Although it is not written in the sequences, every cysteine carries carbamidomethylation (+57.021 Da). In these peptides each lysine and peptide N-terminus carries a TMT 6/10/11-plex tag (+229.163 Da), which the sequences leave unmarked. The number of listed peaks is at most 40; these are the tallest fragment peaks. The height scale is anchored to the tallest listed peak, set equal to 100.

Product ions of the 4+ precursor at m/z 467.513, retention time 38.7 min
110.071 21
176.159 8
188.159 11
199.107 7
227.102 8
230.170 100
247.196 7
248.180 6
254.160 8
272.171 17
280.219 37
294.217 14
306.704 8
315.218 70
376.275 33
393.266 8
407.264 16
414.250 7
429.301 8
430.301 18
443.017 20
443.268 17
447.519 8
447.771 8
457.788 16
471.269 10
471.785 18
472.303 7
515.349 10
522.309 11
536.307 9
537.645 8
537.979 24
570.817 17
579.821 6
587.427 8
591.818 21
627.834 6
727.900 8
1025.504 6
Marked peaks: y1+ +K (376.275), y3++ +PR (315.218), b1+ +K (587.427), b1++ (294.217), b3++ +PE (407.264), b4++ +E (471.785), b5++ +E (536.307), y2-NH3+ (515.349), y3-NH3++ (306.704), y5-H3PO4++ (414.250), y8-H3PO4++ (591.818), b6-H3PO4++ (570.817), p-H3PO4++++ (443.017), tag ion (230.170), p-H3PO4++++ M+1 (443.268)
Proposed sequence: KPEEES[+79.9663]PRK (prob. 99%)
Chemical formula: C70[13C]12H139N17[15N]3O26P
Intensity explained: 56%
Bond coverage: 6 of 8
From protein: Nuclear autoantigenic sperm protein (NASP, P49321)
Position in protein: 721-729
Species: Homo sapiens
Precursor neutral mass: 1866.023 Da
Order not fixed by the main ion series: P2-E3, P7-R8

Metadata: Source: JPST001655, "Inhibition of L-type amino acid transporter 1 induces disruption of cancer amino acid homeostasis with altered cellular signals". Sampled organism(s): Homo sapiens. Sample details: material: biliary tract cancer cells; strain: KKU-213; time: 30 min; extract: Fe(III)-IMAC phosphopeptide enrichment. The protease here was trypsin. MS used: Q Exactive.